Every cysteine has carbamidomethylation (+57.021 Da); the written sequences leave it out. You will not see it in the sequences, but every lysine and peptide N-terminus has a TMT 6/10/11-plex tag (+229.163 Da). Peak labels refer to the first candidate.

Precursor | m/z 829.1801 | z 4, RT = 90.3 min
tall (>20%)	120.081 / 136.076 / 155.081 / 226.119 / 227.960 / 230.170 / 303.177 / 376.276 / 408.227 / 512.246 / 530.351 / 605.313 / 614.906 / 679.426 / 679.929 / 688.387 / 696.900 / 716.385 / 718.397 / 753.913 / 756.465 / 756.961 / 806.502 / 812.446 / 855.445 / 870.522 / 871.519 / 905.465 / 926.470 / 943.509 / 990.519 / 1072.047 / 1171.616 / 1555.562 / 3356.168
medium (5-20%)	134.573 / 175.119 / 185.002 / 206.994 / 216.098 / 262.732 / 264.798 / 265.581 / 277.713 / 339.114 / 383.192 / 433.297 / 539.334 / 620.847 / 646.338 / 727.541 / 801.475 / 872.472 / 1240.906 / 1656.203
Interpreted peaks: -
Call: not identified

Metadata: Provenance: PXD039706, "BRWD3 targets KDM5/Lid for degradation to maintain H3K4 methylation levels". Taxonomy: Drosophila melanogaster. Experimental condition: material: embryos; time: 18-24 h after egg laying; extract: anti-HA immunoprecipitation; mixed conditions: BRWD3-HA IP and Oregon-R control IP, 3 replicates each. Digestion of the proteins employed trypsin. Run on Orbitrap Fusion, fragmented with HCD.